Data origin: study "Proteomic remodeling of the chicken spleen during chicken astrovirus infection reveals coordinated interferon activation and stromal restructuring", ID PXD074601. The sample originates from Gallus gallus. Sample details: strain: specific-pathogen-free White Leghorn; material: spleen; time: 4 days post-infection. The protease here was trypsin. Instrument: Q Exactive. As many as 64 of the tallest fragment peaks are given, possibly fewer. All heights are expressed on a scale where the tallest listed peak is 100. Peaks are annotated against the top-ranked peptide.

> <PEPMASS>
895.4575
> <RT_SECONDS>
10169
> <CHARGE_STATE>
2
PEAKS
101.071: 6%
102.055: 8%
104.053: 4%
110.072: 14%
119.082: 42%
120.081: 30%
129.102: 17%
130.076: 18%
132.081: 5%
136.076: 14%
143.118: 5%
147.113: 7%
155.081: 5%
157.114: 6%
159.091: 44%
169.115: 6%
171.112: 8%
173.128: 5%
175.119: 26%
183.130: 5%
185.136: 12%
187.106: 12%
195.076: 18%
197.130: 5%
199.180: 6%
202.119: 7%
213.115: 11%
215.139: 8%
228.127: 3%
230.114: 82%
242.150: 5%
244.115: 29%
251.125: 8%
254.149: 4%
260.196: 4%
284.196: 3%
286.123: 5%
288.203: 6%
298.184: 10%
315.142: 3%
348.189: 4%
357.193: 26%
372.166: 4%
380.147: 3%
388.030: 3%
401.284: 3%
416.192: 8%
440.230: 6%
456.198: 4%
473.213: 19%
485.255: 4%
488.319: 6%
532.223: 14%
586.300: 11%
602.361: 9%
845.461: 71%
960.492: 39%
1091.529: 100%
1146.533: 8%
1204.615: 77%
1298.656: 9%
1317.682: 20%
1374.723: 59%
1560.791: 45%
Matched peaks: 1091.529 (y9), 230.114 (b2), 1204.615 (y10), 845.461 (y7), 1374.723 (y12), 1560.791 (y13), 159.091 (imm W), 960.492 (y8), 175.119 (y1), 357.193 (int WGL), 473.213 (b4), 586.300 (b5), 602.361 (y5), 416.192 (b3), 171.112 (int GL), 202.119 (a2), 101.071 (imm Q), 488.319 (y4), 288.203 (y2), 143.118 (int GL-CO), 104.053 (imm M), 372.166 (int QWG), 401.284 (y3), 284.196 (int GLI)
Putative peptide: TQWGLIMDGWNSLIR
ID confidence: 99%
PTMs: none
Theoretical neutral mass: 1788.8981 Da
Mass error: +1.3 ppm
Bond coverage: 12 of 14
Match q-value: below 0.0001
Species: Gallus gallus
Measured neutral mass: 1788.900 Da
Residues the ladder does not order: T1-Q2, G9-W10